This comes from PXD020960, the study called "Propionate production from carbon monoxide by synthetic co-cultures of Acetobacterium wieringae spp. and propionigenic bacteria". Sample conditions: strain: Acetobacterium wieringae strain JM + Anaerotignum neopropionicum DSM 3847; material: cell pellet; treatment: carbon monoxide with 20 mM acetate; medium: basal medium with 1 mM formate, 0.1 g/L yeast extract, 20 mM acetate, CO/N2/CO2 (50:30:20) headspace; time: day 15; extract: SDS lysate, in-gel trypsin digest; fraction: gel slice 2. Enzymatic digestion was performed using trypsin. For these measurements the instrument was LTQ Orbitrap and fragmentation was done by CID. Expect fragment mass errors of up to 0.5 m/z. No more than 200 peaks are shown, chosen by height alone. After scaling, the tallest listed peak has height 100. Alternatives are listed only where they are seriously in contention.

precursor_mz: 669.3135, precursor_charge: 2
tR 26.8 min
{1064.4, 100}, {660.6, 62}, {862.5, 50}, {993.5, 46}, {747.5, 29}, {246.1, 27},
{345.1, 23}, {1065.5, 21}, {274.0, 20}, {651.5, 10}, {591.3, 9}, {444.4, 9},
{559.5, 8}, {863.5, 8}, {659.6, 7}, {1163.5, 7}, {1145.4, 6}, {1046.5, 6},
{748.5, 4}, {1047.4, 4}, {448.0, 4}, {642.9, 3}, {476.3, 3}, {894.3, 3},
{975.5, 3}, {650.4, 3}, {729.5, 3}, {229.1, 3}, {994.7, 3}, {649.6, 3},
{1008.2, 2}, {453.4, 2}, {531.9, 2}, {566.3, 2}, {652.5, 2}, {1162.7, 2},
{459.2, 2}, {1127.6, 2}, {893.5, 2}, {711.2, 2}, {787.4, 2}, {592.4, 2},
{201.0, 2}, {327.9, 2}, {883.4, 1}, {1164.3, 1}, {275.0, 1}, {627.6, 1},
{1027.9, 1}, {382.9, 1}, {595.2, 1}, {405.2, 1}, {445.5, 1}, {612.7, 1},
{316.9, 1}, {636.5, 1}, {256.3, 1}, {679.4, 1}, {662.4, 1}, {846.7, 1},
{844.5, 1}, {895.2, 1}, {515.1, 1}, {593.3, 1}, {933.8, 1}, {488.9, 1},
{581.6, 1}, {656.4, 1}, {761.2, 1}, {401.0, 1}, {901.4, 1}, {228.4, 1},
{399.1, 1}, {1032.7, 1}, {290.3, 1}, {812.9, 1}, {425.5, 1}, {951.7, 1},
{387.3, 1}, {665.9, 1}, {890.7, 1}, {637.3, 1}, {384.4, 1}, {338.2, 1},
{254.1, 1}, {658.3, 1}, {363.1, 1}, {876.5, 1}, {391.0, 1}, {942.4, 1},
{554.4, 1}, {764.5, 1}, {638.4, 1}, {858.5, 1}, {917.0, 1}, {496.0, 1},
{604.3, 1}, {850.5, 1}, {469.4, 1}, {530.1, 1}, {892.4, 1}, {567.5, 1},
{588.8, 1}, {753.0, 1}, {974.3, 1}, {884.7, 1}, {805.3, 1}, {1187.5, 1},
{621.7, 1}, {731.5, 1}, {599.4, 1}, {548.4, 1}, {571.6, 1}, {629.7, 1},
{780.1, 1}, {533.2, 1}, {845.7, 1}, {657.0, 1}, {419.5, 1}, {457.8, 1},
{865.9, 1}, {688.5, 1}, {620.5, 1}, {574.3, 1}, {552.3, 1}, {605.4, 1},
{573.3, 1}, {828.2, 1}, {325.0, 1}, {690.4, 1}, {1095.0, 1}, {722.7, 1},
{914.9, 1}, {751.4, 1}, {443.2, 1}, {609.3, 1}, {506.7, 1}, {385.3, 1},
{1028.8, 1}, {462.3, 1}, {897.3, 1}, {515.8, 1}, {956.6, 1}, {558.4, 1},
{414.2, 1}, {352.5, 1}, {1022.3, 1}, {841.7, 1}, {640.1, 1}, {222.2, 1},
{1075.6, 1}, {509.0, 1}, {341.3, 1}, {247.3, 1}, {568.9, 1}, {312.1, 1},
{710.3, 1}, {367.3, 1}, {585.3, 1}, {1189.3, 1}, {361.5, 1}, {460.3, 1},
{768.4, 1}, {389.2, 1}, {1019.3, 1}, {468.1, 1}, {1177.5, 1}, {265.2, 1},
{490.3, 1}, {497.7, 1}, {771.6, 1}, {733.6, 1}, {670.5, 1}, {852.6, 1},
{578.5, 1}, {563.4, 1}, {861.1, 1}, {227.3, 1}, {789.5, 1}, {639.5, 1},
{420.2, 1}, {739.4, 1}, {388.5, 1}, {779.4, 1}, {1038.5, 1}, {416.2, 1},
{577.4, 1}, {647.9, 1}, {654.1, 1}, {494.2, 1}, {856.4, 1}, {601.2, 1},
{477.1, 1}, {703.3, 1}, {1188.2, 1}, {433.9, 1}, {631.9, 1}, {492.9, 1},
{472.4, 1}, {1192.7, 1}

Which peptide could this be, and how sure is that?
#1 C[Carbamidomethyl]IAMDSTDGLVR, secure, 99%

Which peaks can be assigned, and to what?
y10 or b10 at 1064.4 | y8 at 862.5 | y9 at 993.5 | y7 at 747.5 | a2 at 246.1 | b3 at 345.1 | b2 or y2 at 274.0 | b5 at 591.3 | y4 at 444.4 | y5 at 559.5 | y8 iso1 at 863.5 | b11 at 1163.5 | b11-H2O at 1145.4 | y7 iso1 at 748.5 | b4 at 476.3 | b8 at 894.3 | y9-H2O at 975.5 | a6 at 650.4 | y7-H2O at 729.5 | y9 iso1 at 994.7 | b5 iso1 at 592.4 | b11 iso1 at 1164.3 | y4 iso1 at 445.5 | b8 iso1 at 895.2 | b4 iso1 at 477.1